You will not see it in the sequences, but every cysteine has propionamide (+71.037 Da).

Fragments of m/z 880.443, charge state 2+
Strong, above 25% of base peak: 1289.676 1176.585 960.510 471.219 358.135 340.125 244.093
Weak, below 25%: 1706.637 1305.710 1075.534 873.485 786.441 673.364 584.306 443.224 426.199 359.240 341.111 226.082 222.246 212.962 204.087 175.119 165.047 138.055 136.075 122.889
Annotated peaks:
m/z 175.12: y1+ +R
m/z 359.24: y3+ +AI
m/z 673.36: y6+ +NAE
m/z 786.44: y7+ +L
m/z 873.49: y8+ +S
m/z 960.51: y9+ +S
m/z 1075.53: y10+ +D
m/z 1176.59: y11+ +T
m/z 1289.68: y12+ +I
m/z 244.09: b2+ +[Formyl]-SQ
m/z 358.14: b3+ +N
m/z 471.22: b4+ +I
m/z 584.31: b5+ +I
m/z 226.08: b2-H2O+
m/z 340.13: b3-H2O+
m/z 341.11: b3-NH3+
m/z 443.22: a4+
Call: [Formyl]-SQNIITDSSLNAEAIR, 0.90
PTMs: formylation on the N-terminus; Formula: C72H122N22O29; Calculated mass: 1758.8748 Da; Matched intensity: 84%; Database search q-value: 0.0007; Source protein: Spectrin beta chain (SPTBN1, A0A3Q1MXU7); Residues: 1548-1563; Species: Bos taurus; Measured neutral mass: 1758.871 Da; Order taken from the database: S1-Q2, N11-E13, A14-I15

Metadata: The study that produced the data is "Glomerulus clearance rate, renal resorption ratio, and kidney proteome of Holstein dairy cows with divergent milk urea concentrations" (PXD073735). This sample is of Bos taurus origin. Conditions of this sample: strain: German Holstein; material: kidney cortex and medulla; medium: total mixed ration, 15% crude protein. The proteins underwent trypsin digestion. Instrument = Q Exactive HF.